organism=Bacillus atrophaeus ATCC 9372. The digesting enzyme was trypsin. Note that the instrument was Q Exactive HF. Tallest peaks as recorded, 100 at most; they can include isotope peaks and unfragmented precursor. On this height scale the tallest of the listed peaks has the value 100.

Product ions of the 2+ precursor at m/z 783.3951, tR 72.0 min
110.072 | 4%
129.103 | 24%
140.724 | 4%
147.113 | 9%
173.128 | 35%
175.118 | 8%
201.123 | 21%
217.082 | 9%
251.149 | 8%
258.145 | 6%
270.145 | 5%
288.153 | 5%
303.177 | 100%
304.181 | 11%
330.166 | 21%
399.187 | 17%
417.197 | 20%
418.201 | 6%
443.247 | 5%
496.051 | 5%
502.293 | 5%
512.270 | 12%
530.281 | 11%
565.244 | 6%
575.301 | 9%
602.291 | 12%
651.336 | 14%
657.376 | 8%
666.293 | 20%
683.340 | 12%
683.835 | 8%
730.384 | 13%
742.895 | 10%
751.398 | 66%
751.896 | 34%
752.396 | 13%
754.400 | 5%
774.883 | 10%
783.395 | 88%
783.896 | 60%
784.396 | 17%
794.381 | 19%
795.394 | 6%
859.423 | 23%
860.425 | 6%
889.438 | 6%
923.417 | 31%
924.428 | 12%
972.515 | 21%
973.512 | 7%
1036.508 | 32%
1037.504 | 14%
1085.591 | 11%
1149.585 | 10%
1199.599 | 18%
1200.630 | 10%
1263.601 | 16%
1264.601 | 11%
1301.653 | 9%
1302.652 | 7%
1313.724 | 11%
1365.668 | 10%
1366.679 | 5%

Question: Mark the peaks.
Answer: 175.118 (y1 +R); 303.177 (y2 +Q); 565.244 (y4 +M[Oxidation]D); 666.293 (y5 +T); 794.381 (y6 +K); 923.417 (y7 +E); 1036.508 (y8 +L); 1149.585 (y9 +L); 575.301 (y9++); 1365.668 (y11 +SE); 683.340 (y11++); 201.123 (b2 +SI); 288.153 (b3 +S); 417.197 (b4 +E); 530.281 (b5 +L); 1263.601 (b11); 602.291 (y5-CH4SO); 730.384 (y6-CH4SO); 859.423 (y7-CH4SO); 972.515 (y8-CH4SO); 1085.591 (y9-CH4SO); 651.336 (y11-CH4SO++); 270.145 (b3-H2O); 399.187 (b4-H2O); 512.270 (b5-H2O); 754.400 (b7-H2O); 173.128 (a2); 751.398 (prec-CH4SO++); 774.883 (prec-NH3++); 783.395 (prec++); 217.082 (internal-SE); 258.145 (internal-EK); 330.166 (internal-ISE); 443.247 (internal-ISEL); 304.181 (y2 iso1); 418.201 (b4 iso1); 683.835 (y11++ iso1); 751.896 (prec-CH4SO++ iso1); 752.396 (prec-CH4SO++ iso2); 783.896 (prec++ iso1); 784.396 (prec++ iso2); 860.425 (y7-CH4SO iso1); 924.428 (y7 iso1); 973.512 (y8-CH4SO iso1); 1037.504 (y8 iso1); 1264.601 (b11 iso1); 1366.679 (y11 iso1)

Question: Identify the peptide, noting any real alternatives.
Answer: SISELLEKTM[Oxidation]DQR (99%)